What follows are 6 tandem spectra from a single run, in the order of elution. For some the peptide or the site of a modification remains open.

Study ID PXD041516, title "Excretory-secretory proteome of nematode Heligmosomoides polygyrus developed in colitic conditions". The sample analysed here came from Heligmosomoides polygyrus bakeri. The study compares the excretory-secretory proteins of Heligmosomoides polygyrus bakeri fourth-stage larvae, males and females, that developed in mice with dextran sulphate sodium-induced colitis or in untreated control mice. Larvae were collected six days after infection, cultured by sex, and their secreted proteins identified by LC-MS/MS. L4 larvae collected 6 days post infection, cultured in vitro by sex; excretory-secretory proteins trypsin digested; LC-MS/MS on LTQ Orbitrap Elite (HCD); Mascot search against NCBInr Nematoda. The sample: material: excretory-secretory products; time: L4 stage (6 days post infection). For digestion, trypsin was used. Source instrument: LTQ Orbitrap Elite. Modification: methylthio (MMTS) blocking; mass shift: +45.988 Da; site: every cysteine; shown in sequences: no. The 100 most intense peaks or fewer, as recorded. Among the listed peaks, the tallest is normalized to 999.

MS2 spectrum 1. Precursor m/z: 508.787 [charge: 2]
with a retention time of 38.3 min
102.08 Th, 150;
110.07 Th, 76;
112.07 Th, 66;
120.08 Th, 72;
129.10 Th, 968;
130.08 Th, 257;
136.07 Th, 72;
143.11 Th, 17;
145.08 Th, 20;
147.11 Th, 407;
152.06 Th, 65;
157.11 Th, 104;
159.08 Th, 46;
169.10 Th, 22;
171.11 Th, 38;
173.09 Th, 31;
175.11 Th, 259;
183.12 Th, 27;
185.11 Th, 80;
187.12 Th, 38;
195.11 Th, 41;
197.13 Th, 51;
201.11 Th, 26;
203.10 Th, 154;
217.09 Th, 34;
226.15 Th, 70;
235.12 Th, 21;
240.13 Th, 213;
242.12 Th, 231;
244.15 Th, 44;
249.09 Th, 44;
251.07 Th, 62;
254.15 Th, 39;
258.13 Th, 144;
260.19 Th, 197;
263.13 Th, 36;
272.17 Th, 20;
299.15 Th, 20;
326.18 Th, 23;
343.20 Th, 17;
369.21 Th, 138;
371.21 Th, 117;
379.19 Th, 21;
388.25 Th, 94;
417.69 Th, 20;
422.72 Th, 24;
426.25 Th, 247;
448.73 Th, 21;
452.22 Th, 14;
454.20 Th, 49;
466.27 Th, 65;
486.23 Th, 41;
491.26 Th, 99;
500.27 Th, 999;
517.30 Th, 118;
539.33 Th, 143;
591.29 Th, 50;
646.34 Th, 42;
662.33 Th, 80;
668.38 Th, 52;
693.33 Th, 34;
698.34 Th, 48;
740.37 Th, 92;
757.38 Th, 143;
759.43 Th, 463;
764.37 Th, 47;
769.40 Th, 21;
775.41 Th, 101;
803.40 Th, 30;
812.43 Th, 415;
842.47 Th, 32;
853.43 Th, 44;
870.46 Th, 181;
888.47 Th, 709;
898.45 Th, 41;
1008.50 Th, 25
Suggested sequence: KEELEQLK
Confidence: 0.70
Explained peaks:
y1: 147.11
y2: 260.19
y3: 388.25
y4: 517.30
y6: 759.43
y7: 888.47
b4: 500.27
b6: 757.38
b6^2+: 379.19
b7: 870.46
y6-18^2+: 371.21
b2-18: 240.13
b4-17^2+: 242.12
b7-17: 853.43
a7: 842.47

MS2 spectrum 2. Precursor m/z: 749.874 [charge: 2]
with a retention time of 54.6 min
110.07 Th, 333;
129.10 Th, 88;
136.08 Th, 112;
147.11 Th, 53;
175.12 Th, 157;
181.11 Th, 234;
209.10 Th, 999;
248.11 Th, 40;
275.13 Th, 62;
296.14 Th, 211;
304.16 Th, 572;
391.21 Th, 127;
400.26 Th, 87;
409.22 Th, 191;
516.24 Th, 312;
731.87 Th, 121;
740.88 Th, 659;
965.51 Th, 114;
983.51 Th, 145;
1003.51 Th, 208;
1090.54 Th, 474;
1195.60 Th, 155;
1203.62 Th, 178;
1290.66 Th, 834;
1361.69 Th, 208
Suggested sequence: no confident match

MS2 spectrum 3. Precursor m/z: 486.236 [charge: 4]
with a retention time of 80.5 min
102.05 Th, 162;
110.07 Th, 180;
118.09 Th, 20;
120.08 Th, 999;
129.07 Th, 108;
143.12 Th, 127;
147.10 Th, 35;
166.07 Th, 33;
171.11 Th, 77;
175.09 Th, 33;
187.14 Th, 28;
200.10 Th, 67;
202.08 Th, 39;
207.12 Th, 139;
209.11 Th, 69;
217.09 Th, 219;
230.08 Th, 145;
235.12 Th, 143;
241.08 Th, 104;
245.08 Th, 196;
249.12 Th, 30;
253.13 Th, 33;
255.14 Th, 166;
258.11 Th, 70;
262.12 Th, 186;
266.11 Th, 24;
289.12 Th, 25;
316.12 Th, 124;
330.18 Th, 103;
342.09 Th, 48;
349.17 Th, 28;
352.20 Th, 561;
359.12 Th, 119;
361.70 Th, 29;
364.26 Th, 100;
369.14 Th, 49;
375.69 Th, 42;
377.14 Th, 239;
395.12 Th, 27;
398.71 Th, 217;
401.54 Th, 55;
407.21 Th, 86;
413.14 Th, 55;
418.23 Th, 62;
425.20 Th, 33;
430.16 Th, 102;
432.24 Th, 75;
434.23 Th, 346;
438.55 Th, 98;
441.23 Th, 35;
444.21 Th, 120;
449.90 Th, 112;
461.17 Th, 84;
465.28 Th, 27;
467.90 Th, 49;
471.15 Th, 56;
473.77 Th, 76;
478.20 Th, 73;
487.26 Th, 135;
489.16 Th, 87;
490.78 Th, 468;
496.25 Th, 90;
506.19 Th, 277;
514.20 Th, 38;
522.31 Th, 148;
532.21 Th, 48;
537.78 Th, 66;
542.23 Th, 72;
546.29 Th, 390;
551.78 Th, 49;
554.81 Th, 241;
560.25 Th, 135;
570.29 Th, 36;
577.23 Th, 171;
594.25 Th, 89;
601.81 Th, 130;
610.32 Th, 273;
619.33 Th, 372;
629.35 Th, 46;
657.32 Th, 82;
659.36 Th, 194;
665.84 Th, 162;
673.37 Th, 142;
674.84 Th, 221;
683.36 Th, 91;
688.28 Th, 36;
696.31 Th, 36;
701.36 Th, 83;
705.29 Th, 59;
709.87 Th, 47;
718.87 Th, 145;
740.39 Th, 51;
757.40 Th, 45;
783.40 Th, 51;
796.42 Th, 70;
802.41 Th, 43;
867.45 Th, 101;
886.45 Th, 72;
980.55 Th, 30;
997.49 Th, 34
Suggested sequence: no confident match
Part of the spectrum fits: FNDEAQQQLAHHGLPHV (4+), giving y1 118.09, y2 255.14, b2 262.12, y3 352.20, b3 377.14, y4 465.28, b4 506.19, y5 522.31, b5 577.23, y6 659.36, b6 705.29, y7 796.42, y8 867.45, y9 980.55

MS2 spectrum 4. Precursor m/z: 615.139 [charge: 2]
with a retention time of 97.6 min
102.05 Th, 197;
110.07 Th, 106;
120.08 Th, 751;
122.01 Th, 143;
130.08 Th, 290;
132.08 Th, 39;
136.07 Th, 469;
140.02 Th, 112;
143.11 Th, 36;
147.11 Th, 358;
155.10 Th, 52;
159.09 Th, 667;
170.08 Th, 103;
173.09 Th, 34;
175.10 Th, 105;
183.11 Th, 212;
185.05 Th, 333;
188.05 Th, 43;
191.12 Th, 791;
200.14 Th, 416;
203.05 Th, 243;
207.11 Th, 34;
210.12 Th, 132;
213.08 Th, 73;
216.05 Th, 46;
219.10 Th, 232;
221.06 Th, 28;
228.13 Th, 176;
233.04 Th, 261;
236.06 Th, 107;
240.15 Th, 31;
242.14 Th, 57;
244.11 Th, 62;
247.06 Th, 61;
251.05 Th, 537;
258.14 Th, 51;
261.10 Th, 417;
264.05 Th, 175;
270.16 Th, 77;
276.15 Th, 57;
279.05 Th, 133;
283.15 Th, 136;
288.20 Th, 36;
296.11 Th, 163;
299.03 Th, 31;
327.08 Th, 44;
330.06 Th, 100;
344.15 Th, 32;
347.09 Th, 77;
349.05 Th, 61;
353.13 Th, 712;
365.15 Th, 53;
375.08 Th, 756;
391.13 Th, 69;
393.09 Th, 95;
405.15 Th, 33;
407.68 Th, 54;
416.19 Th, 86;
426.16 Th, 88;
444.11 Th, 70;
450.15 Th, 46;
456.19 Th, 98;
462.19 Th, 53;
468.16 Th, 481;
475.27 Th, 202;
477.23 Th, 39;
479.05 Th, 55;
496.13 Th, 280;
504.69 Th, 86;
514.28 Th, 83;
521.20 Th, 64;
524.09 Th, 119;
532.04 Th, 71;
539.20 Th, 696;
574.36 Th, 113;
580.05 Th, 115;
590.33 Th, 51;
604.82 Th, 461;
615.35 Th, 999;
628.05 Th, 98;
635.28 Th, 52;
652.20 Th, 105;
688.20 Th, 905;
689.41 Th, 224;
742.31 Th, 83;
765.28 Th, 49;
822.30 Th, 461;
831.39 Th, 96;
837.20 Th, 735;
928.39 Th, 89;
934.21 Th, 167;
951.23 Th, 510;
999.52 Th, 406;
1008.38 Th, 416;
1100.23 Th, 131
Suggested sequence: no reliable match

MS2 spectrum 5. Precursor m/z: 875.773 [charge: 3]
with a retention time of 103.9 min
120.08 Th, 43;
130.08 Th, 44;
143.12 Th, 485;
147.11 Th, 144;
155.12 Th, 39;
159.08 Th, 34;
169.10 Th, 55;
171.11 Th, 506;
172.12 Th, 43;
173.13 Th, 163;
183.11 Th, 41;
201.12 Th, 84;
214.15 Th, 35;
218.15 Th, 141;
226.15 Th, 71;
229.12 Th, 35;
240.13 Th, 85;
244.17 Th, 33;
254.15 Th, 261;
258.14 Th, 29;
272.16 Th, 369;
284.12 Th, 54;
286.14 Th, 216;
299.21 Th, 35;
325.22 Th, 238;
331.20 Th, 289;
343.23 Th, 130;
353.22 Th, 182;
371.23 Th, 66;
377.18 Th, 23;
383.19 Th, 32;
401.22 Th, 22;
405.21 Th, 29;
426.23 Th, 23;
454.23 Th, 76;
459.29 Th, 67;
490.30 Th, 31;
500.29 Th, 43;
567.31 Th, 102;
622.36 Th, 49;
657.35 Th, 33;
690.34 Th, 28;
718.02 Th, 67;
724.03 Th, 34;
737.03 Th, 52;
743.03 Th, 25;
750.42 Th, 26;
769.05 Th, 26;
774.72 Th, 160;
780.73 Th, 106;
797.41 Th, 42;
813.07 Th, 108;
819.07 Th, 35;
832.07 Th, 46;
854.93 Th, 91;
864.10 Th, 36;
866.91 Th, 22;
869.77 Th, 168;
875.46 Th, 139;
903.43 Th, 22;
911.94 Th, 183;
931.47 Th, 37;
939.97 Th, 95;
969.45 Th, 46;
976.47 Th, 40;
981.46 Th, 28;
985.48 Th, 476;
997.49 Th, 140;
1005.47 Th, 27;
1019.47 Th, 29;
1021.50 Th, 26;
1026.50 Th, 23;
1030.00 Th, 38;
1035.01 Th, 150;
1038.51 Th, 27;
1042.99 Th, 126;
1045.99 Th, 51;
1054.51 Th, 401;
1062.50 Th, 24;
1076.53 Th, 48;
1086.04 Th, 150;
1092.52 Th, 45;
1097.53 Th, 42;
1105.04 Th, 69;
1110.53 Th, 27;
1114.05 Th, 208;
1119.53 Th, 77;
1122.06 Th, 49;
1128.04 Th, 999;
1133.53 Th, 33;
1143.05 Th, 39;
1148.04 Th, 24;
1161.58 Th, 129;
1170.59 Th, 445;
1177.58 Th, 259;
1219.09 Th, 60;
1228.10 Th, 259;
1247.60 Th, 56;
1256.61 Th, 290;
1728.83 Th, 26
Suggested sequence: unidentified

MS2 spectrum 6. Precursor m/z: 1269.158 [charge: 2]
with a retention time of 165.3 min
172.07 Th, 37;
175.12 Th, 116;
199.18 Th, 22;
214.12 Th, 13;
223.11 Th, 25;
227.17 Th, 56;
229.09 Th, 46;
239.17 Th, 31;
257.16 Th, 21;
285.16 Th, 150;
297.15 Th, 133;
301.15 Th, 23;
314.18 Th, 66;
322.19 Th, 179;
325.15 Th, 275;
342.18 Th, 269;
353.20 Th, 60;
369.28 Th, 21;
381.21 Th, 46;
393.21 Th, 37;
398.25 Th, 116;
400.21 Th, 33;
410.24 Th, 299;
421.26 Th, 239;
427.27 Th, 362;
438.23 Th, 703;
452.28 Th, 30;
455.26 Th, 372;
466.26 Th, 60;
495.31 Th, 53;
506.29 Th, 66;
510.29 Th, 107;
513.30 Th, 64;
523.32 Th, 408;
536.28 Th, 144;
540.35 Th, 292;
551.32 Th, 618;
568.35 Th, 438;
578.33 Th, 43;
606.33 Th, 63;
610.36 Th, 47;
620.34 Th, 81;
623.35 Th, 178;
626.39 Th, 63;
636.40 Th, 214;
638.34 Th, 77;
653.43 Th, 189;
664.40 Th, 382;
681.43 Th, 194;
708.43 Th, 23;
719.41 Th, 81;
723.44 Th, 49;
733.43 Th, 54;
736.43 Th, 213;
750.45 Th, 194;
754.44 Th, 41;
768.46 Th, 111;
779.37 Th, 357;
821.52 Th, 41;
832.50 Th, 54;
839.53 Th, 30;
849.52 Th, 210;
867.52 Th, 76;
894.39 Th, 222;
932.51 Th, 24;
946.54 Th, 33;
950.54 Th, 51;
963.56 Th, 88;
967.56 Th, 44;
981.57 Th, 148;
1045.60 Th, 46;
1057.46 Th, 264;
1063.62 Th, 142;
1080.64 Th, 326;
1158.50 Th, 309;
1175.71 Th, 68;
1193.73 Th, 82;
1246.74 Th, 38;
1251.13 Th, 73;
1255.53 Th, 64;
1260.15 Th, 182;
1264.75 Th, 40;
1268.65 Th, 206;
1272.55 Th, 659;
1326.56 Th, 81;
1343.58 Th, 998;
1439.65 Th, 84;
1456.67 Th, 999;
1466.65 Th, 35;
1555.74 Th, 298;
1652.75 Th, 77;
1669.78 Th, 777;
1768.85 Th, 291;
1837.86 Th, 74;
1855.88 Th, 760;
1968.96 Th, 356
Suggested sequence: no reliable match